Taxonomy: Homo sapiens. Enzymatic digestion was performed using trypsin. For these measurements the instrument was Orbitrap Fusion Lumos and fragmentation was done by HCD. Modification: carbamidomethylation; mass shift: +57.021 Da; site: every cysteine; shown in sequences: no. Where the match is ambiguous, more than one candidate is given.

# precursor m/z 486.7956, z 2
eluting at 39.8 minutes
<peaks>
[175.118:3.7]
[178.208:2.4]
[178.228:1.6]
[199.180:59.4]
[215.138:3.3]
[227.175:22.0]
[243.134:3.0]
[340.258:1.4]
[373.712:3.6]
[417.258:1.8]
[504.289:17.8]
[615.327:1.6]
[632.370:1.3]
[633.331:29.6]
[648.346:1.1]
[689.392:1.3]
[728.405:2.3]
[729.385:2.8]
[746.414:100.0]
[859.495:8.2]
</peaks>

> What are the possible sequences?
LILESK(gg)R (near certain)

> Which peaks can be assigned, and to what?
[(175.118, "y(1)"), (417.258, "y(2)"), (504.289, "y(3)"), (633.331, "y(4)"), (746.414, "y(5)"), (373.712, "y(5) 2+"), (859.495, "y(6)"), (227.175, "b(2)"), (340.258, "b(3)"), (728.405, "y(5)-H2O"), (729.385, "y(5)-NH3"), (199.180, "a(2)"), (215.138, "internal LE-CO"), (243.134, "internal LE")]